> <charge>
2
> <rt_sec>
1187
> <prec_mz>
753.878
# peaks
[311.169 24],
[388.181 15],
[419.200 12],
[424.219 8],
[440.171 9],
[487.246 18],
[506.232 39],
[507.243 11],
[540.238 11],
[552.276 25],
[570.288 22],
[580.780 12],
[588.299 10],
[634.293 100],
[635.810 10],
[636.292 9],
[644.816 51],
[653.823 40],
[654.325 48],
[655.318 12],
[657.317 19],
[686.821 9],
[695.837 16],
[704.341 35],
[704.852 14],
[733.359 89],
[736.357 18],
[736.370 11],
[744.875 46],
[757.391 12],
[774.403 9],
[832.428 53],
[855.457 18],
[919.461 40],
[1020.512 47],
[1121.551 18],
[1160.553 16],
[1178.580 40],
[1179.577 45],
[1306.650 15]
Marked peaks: 419.200 (y3) | 506.232 (y4) | 634.293 (y5) | 733.359 (y6) | 832.428 (y7) | 919.461 (y8) | 1020.512 (y9) | 1121.551 (y10) | 1178.580 (y11) | 1306.650 (y12) | 653.823 (y12++) | 704.341 (y13++) | 487.246 (b5) | 588.299 (b6) | 774.403 (b8) | 552.276 (y10-H2O++) | 1160.553 (y11-H2O) | 580.780 (y11-H2O++) | 644.816 (y12-H2O++) | 695.837 (y13-NH3++) | 311.169 (b3-H2O) | 570.288 (b6-H2O) | 657.317 (b7-H2O) | 855.457 (b9-H2O) | 744.875 (parent-H2O++) | 388.181 (int TQGT) | 654.325 (y12++ isotope) | 1179.577 (y11 isotope)
Call: VTQGTTSVVQSFN[-17.0265]R
Estimated confidence: 0.70
Runners-up: something else (prob. 0.30)

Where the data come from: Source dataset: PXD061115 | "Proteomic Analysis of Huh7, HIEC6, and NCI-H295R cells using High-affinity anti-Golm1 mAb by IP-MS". The sample comes from Homo sapiens. Sample conditions: strain: NCI-H295R; treatment: control IgG pull-down; extract: immunoprecipitation. Proteins were subjected to digestion with trypsin. The data come from Bruker Daltonics timsTOF series.